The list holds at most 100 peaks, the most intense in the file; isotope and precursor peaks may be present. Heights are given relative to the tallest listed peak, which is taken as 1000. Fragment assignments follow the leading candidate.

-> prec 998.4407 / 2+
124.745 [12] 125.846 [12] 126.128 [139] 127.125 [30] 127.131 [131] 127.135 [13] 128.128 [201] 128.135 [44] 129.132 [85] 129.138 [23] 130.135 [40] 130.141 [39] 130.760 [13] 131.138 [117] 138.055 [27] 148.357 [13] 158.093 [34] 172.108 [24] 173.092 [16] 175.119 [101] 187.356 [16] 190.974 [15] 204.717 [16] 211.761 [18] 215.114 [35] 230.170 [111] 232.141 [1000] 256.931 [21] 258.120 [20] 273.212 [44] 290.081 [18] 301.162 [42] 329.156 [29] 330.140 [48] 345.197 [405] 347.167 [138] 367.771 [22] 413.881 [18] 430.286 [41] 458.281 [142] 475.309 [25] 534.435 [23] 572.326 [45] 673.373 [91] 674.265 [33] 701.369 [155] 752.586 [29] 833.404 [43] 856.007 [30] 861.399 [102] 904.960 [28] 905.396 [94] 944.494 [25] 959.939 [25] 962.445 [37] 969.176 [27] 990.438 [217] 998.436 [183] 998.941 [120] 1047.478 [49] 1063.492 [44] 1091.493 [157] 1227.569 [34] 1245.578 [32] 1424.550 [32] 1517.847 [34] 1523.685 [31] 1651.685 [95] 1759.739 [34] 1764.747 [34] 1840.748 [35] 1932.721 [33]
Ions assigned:
* 175.12 = y1 +R
* 232.14 = y2 +G
* 347.17 = y3 +N(deam)
* 905.40 = y8
* 1424.55 = y12
* 1651.69 = y14 +IN
* 345.20 = b1 +(tmt)-D
* 458.28 = b2 +I
* 572.33 = b3 +N
* 701.37 = b4 +E
* 861.40 = b5 +C(cam)
* 990.44 = b6 +E
* 1091.49 = b7 +T
* 1764.75 = b13
* 158.09 = y1-NH3
* 215.11 = y2-NH3
* 329.16 = y3-H2O
* 330.14 = y3-NH3
* 430.29 = a2
* 673.37 = a4
* 833.40 = a5
* 962.45 = a6
* 1063.49 = a7
* 290.08 = int EC(cam)
* 674.27 = int PGIC(cam)MN(deam)
* 230.17 = tag ion
* 126.13 = reporter
* 127.13 = reporter
* 127.13 = reporter
* 127.14 = reporter
* 128.13 = reporter
* 128.14 = reporter
* 129.13 = reporter
* 129.14 = reporter
* 130.14 = reporter
* 130.14 = reporter
* 131.14 = reporter
Possible identities:
1. (tmt)-DINEC(cam)ETPGIC(cam)MN(deam)GR (very strong, 99%)
Mods: a TMT 6/10/11-plex tag on the N-terminus, carbamidomethylation on C5, carbamidomethylation on C11 and deamidation on N13; Precursor mass error: -1.5 ppm; Intensity explained: 78%; Bond coverage: 10 of 14; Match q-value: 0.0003; From protein: Fibrillin-1 (FBN1, P35555); Position in protein: 613-627; Taxon: Homo sapiens; Residues the ladder does not order: P8-M12

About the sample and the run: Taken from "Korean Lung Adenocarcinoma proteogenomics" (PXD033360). Species sampled: Homo sapiens. Sample details: material: lung tissue; clinical group: never-smoker lung adenocarcinoma without EGFR or ALK alteration; extract: tryptic peptides, high-pH reversed-phase fraction, global proteome; fraction: 8. Protease used: trypsin. The fragmentation method was HCD, and the measurements were made on Q Exactive.